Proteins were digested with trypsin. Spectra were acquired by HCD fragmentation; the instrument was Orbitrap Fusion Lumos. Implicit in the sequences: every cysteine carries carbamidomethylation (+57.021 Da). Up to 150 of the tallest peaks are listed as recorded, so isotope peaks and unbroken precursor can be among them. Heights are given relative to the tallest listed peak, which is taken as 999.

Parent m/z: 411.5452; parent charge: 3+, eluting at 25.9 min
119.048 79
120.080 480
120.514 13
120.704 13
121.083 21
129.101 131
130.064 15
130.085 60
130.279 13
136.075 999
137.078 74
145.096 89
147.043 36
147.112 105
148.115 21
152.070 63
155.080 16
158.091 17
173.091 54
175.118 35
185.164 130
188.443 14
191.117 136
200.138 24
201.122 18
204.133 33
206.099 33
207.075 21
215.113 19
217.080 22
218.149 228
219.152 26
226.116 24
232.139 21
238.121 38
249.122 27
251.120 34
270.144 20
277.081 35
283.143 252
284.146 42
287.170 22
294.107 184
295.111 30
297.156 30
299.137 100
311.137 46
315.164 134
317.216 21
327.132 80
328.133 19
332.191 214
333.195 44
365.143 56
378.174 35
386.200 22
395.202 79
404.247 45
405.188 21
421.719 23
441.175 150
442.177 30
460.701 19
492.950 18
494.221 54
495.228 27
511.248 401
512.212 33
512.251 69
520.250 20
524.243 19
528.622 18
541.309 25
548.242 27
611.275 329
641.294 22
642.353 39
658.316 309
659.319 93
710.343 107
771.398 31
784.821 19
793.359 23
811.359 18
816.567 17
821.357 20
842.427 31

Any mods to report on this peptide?
Modifications to report: none.

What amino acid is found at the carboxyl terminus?
Lysine, written K.

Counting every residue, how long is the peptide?
Number of residues: 12.

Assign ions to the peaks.
120.080: immonium F
121.083: immonium F+i
129.101: y1-H2O
130.085: y1-NH3
147.112: y1
148.115: y1+i
191.117: a2
204.133: y2
317.216: y3
386.200: y7²⁺
404.247: y4
421.719: y8²⁺
541.309: y5
642.353: y6
771.398: y7
811.359: b8-H2O
842.427: y8

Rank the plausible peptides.
AFTAAETHSIGK
Estimated confidence: confident